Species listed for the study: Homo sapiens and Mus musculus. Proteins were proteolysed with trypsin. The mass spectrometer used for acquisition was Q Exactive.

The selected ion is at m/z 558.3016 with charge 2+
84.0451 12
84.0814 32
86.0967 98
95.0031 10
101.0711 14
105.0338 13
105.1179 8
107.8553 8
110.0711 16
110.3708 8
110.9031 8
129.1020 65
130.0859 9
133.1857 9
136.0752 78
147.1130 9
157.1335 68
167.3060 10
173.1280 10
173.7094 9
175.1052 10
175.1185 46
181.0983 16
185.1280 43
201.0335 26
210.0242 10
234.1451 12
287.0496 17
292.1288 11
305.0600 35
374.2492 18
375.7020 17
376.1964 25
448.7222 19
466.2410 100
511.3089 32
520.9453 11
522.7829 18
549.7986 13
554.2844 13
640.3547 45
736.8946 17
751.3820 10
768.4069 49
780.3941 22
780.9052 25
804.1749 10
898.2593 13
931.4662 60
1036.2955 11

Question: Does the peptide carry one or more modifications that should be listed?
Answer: No modification to report.

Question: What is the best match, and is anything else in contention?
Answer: ALYQEHAKR (firm, 99%)

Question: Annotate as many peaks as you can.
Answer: y1 = 175.1185 | y3 = 374.2492 | y4 = 511.3089 | y5 = 640.3547 | y6 = 768.4069 | y7 = 931.4662 | y7(2+) = 466.2410 | y8(2+) = 522.7829 | b2 = 185.1280 | y6-NH3 = 751.3820 | y6-H2O(2+) = 375.7020 | y6-NH3(2+) = 376.1964 | a2 = 157.1335 | internal YQ = 292.1288 | immonium E-H2O = 84.0451 | immonium K-NH3 = 84.0814 | immonium L/I = 86.0967 | immonium Q = 101.0711 | immonium H = 110.0711 | immonium Y = 136.0752

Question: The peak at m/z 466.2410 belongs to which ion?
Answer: Peak m/z 466.2410 -> y7(2+): the last 7 residues (YQEHAKR), charge 2+.

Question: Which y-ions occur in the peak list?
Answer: y1, y3, y4, y5, y6, y7 and y8.